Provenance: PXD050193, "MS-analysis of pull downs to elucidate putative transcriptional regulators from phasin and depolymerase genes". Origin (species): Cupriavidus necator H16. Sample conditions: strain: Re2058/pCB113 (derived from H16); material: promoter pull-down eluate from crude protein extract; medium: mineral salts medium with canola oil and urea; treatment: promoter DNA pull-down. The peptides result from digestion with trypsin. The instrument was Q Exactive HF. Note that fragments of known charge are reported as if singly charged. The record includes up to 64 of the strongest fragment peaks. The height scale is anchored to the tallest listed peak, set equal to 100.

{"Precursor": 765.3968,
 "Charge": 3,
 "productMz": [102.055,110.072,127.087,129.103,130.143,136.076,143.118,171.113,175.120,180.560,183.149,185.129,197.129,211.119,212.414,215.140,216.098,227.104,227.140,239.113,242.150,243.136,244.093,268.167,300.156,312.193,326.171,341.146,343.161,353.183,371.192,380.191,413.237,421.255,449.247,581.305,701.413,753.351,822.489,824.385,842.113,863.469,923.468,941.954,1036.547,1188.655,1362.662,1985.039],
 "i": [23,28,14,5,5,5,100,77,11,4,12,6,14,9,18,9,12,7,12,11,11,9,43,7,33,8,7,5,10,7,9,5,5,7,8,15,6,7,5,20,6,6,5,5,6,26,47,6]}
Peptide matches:
- GLELAPITHPNDLVAGDTASFR | fairly confident, 90%
PTMs: none
Molecular formula: C101H160N28O33
Monoisotopic mass: 2293.1703 Da
Mass error: -0.7 ppm
Matched intensity: 70%
Backbone bonds with an ion: 10 of 21
Protein: ABC-type transporter, periplasmic component (H16_B2502, Q0JY90)
Position in protein: 177-198
Precursor neutral mass: 2293.169 Da
Fragment annotation:
102.055 → immonium E
110.072 → immonium H
143.118 → a2
171.113 → b2
175.120 → y1
185.129 → internal LA
197.129 → internal IT-18
211.119 → internal TH-28
215.140 → internal IT
239.113 → internal TH
243.136 → internal LE
244.093 → internal AGD
300.156 → b3
312.193 → internal PIT
343.161 → internal NDL
413.237 → b4
581.305 → y5
753.351 → y7
824.385 → y8
923.468 → y9
1036.547 → y10
1362.662 → y13